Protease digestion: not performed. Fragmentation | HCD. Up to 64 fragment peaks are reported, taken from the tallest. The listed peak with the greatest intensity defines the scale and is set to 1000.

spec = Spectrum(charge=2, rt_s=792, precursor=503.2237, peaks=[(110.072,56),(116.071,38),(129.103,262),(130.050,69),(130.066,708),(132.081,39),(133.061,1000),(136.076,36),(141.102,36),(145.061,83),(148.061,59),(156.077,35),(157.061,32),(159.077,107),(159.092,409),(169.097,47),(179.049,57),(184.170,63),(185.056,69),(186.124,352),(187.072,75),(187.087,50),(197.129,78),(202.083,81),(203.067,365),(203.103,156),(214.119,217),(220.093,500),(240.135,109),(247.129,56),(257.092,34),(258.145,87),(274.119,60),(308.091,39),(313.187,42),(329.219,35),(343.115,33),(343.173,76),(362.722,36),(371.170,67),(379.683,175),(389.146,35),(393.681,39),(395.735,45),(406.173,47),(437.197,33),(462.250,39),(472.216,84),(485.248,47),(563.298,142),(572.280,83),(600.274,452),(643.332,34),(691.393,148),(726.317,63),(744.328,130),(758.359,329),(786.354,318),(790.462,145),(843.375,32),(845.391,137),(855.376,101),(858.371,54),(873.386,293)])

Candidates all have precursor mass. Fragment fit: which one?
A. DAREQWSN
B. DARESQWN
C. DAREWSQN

A, which is DAREQWSN. The counts of b and y ions that match are 11 for A, 6 for B and 6 for C.

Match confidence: almost certain
Matched peaks: 133.061 is y1; 159.077 is a2; 159.092 is immonium W; 187.072 is b2; 202.083 is y2-H2O; 203.067 is y2-NH3; 220.093 is y2; 274.119 is internal WS; 343.173 is b3; 389.146 is y3-NH3; 393.681 is b6(2+); 406.173 is y3; 437.197 is b7(2+); 472.216 is b4; 485.248 is internal AREQ; 572.280 is a5; 600.274 is b5; 758.359 is a6; 786.354 is b6; 845.391 is a7; 855.376 is b7-H2O; 873.386 is b7